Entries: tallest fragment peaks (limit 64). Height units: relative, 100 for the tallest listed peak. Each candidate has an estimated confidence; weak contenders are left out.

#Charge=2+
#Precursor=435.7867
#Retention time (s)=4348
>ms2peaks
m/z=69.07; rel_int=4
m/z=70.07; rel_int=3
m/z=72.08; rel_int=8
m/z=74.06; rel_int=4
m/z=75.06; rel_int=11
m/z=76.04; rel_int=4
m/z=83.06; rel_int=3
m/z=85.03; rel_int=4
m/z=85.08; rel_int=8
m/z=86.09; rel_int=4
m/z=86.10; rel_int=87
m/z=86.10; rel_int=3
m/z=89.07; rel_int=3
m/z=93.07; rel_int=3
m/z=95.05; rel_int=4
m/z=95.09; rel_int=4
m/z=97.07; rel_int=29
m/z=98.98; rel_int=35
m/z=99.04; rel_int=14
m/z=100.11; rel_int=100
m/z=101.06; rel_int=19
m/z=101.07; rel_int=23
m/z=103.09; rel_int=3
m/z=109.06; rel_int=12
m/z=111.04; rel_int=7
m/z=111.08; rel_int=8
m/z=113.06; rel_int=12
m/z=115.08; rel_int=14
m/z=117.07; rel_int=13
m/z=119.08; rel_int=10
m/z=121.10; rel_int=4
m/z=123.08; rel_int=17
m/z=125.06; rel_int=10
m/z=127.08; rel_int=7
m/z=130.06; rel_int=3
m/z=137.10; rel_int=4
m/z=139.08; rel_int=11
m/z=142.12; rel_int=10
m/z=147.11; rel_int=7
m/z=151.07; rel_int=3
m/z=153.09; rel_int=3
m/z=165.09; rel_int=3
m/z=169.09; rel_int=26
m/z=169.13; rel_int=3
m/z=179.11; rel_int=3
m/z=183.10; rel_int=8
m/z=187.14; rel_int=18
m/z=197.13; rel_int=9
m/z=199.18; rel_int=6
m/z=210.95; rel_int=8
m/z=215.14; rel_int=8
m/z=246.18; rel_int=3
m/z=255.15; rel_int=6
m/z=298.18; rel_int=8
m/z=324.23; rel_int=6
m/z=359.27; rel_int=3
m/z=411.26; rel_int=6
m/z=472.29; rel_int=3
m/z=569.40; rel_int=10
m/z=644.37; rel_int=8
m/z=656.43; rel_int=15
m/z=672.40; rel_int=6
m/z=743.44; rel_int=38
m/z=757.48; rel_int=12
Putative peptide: ITSPLLVK, 99%
Modifications: none
Matched intensity: 28%
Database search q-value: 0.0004
Precursor neutral mass: 869.559 Da
Identified fragments:
mz,ion
70.07,imm P
72.08,imm V
74.06,imm T
86.10,imm L/I
147.11,y1
187.14,a2
197.13,b2-H2O
215.14,b2
246.18,y2
298.18,internal SPL
324.23,internal PLL
359.27,y3
411.26,internal SPLL
569.40,y5
656.43,y6
757.48,y7

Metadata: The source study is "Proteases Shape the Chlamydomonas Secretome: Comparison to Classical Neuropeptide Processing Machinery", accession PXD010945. This one is from Chlamydomonas reinhardtii. Conditions of this sample: material: soluble secretome of mating gametes; extract: SDS-PAGE gel slice, tryptic digest. Digested with trypsin. The instrument in this experiment was Orbitrap Fusion.